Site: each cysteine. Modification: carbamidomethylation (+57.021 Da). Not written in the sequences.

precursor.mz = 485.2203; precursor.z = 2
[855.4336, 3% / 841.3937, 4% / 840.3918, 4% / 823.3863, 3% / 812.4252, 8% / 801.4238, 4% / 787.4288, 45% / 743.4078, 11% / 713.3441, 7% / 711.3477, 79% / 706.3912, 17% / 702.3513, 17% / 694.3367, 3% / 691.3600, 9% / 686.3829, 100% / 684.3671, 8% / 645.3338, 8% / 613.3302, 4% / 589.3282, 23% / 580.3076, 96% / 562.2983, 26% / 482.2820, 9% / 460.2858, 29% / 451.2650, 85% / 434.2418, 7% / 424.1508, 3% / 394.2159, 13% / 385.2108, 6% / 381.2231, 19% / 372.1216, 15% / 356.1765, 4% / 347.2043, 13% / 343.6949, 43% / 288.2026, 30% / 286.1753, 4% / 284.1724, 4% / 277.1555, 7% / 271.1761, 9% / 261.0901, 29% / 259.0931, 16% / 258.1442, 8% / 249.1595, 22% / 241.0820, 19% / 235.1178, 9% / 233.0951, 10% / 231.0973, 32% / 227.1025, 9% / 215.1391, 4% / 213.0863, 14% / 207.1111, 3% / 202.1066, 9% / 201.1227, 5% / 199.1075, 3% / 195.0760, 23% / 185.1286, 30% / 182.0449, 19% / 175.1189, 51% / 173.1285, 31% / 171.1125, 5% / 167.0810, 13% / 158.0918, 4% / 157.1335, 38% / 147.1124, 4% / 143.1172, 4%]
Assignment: EEMEYIR 0.99
Modified residues: none
Chemical formula: C41H64N10O15S
Calculated monoisotopic mass: 968.4273 Da
Intensity explained: 46%
Neutral mass: 968.426 Da
Order not shown by the fragments: none
Ions assigned:
mz,ion
158.09,y1-NH3
175.12,y1
231.10,a2
233.10,internal EM-CO
241.08,b2-H2O
249.16,internal YI-CO
259.09,b2
261.09,internal EM
271.18,y2-NH3
277.16,internal YI
288.20,y2
356.18,y5 2+
372.12,b3-H2O
424.15,internal MEY
434.24,y3-NH3
451.27,y3
562.30,y4-H2O
580.31,y4
711.35,y5
840.39,y6
841.39,y6 13C

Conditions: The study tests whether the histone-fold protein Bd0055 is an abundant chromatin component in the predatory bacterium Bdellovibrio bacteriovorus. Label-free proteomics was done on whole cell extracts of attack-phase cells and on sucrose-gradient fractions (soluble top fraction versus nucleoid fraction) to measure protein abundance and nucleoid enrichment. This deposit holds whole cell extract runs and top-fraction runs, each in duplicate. Whole cell extracts or sucrose-gradient fractions digested with LysC/trypsin (iST PreOmics kit); nano-LC C18 with DMSO/formic acid gradients; data-dependent positive mode on Q Exactive (HCD) or LTQ Orbitrap Velos (CID); MaxQuant label-free quantification. Proteins were cut into peptides with trypsin. Frag. method: HCD.